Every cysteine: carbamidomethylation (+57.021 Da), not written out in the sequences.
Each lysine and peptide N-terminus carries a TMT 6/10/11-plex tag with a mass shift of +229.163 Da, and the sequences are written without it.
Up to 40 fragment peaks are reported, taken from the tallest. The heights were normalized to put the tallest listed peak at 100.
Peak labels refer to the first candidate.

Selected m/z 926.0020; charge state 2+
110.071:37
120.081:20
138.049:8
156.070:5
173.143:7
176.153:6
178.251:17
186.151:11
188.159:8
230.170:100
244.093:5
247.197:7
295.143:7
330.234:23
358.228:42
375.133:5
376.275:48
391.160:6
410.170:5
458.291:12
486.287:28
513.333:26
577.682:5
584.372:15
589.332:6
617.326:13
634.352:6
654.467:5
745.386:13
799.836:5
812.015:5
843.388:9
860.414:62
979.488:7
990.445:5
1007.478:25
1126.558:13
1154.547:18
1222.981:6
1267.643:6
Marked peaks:
230.170,tag ion
860.414,b5
376.275,y1
358.228,b1
110.071,Imm-H
486.287,b2
513.333,y2
1007.478,b6
330.234,a1
120.081,Imm-F
1154.547,b7
584.372,y3
617.326,b3
745.386,b4
1126.558,a7
458.291,a2
843.388,b5-NH3
979.488,a6
295.143,int(FF)
1267.643,b8
589.332,a3
391.160,int(QDF)
375.133,int(MQD)
244.093,int(QD)
990.445,b6-NH3
410.170,int(DFF)
Peptide matches: {"QQMQDFFLAHK": 0.99}
PTMs: only the fixed ones; Precursor mass error: -1.1 ppm; Bond coverage: 10 of 10; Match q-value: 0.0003; From protein: Serrate RNA effector molecule homolog (SRRT, Q9BXP5); Taxon: Homo sapiens; Neutral mass: 1849.989 Da; Order not fixed by the main ion series: none

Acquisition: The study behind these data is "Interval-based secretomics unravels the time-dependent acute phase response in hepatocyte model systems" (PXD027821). The sample material stems from Homo sapiens. Sample conditions: material: secretome (cell culture supernatant). Proteins were subjected to digestion with trypsin. MS instrument: Q Exactive.